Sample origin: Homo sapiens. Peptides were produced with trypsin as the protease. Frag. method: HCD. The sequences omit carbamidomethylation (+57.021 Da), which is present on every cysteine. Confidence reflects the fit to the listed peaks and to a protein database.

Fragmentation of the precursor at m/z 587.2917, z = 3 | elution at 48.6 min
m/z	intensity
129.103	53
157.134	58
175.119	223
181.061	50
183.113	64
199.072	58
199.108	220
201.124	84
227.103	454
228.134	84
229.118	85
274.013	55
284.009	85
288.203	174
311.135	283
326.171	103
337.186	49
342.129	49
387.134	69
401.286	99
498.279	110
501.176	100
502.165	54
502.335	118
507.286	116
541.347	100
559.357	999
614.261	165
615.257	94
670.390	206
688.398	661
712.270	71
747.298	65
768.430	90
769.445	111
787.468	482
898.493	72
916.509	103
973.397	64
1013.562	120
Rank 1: ESGMNLN[Deamidated]PEVEGTLIR (98%)
Share of listed intensity explained: 83%
Bonds covered: 9 of 15
Organism: Homo sapiens
Neutral mass: 1758.853 Da
Matched peaks:
129.103	53	unknown
157.134	58	unknown
175.119	223	y1+
181.061	50	unknown
183.113	64	unknown
199.072	58	b2-H2O+
199.108	220	internal-PE-CO
201.124	84	internal-LN[Deamidated]-CO
227.103	454	internal-PE
228.134	84	internal-NL
229.118	85	internal-LN[Deamidated]
274.013	55	unknown
284.009	85	unknown
288.203	174	y2+
311.135	283	unknown
326.171	103	internal-LN[Deamidated]P
337.186	49	unknown
342.129	49	internal-N[Deamidated]PE
387.134	69	b4-H2O+
401.286	99	y3+
498.279	110	y9-H2O++
501.176	100	b5-H2O+
502.165	54	b5-NH3+
502.335	118	y4+
507.286	116	y9++
541.347	100	y5-H2O+
559.357	999	y5+
614.261	165	b6-H2O+
615.257	94	unknown
670.390	206	y6-H2O+
688.398	661	y6+
712.270	71	unknown
747.298	65	b7+
768.430	90	unknown
769.445	111	unknown
787.468	482	y7+
898.493	72	y8-H2O+
916.509	103	y8+
973.397	64	b9+
1013.562	120	y9+